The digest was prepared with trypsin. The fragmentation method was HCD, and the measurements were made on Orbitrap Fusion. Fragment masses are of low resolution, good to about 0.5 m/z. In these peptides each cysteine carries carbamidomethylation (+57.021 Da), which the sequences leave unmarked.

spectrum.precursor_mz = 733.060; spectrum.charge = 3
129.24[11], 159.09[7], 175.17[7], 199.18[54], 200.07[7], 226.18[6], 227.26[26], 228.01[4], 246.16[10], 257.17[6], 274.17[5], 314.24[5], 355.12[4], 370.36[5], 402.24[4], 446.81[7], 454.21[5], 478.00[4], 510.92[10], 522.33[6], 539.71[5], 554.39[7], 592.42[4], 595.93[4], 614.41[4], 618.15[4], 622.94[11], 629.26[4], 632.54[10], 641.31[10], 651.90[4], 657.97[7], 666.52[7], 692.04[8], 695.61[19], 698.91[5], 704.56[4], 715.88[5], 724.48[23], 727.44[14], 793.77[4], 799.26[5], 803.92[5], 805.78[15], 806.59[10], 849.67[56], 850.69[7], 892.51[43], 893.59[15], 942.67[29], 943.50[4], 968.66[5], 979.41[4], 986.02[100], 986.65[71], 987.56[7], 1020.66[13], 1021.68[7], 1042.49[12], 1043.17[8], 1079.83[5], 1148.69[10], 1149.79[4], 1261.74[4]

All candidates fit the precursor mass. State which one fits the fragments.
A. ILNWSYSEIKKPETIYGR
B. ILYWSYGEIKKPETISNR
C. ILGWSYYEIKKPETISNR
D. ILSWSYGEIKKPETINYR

ILSWSYGEIKKPETINYR, candidate D. Matches among the b and y ions: 6 for A, 5 for B, 5 for C and 18 for D.

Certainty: firm
Assigned peaks: imm(W) at 159.09, y1 at 175.17, a2 at 199.18, b2 at 227.26, b3 at 314.24, y7++ at 446.81, y8++ at 510.92, y5 at 666.52, y12++ at 724.48, p-H2O+++ at 727.44, y13++ at 805.78, y14++ at 849.67, y7 at 892.51, y7 13C at 893.59, y15++ at 942.67, y16++ at 986.02, y8 at 1020.66, y8 13C at 1021.68, y17++ at 1042.49, y9 at 1148.69, y9 13C at 1149.79, y10 at 1261.74